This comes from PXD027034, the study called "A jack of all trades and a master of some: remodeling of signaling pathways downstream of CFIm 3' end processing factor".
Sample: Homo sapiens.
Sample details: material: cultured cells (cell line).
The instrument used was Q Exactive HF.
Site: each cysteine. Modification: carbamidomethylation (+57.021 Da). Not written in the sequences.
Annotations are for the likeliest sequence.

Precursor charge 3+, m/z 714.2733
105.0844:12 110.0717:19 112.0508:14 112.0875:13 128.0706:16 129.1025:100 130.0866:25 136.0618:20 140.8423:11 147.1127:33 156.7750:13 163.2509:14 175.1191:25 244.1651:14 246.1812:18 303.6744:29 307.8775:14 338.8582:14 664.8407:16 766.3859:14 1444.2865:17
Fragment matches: -
Proposed sequence: not identified